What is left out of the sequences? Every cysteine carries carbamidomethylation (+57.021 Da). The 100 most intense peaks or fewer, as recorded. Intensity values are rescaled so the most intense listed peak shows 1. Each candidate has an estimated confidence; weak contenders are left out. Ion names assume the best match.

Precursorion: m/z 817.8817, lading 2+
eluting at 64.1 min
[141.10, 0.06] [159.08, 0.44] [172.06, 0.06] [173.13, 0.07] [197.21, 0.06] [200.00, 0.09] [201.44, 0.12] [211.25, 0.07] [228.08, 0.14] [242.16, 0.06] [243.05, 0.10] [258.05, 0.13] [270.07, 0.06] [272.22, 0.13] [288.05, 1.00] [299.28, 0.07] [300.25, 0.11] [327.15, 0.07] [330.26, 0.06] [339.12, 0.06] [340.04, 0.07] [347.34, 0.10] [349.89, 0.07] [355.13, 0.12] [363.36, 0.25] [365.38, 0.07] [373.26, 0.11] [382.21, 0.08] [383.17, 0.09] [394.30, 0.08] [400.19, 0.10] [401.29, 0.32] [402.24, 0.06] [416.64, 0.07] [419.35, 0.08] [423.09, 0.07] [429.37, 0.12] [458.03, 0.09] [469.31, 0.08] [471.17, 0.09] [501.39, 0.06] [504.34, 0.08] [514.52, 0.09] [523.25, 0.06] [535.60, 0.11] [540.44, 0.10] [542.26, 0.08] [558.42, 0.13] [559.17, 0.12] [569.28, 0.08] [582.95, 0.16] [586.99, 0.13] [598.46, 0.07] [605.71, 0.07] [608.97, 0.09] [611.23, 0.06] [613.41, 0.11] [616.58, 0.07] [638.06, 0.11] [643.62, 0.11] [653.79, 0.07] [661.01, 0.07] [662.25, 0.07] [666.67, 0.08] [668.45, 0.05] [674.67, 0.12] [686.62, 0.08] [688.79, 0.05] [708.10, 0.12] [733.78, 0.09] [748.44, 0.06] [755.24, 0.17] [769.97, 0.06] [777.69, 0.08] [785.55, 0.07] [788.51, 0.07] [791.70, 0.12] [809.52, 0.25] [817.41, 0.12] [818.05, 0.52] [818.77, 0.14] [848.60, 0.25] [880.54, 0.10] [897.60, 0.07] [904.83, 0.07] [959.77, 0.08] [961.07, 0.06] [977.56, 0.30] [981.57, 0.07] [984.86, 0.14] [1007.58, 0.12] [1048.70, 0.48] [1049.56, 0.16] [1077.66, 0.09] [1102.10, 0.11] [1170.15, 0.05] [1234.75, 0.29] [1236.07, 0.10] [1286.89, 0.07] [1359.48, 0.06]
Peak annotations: 141.10: b2-H2O+, 270.07: b3-H2O+, 288.05: b3+, 363.36: y3+, 373.26: a4+, 383.17: b4-H2O+, 401.29: b4+, 402.24: b4+ iso1, 569.28: b5-H2O+, 674.67: y12++, 777.69: y7+, 848.60: y8+, 897.60: b9-H2O+, 977.56: y9+, 1048.70: y10+, 1049.56: y10+ iso1, 1234.75: y11+
Peptide: TGEIWAEAGDEISEK 99%
Precursor mass error: +1.0 ppm | Backbone bonds with an ion: 7 of 14 | Protein match: DNA-directed RNA polymerase subunit beta (rpoB, A9W8N8) | Residues: 314-328 | Observed mass: 1633.749 Da | Order taken from the database: T1-E3, G9-I12, S13-K15

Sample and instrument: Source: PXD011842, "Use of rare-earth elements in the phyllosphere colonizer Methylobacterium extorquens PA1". The analysed material came from Methylorubrum extorquens PA1. Experimental condition: strain: PA1; material: bacterial cells. Digested with trypsin. These are HCD spectra acquired on Orbitrap Fusion. Fragment m/z values are accurate only to about 0.5.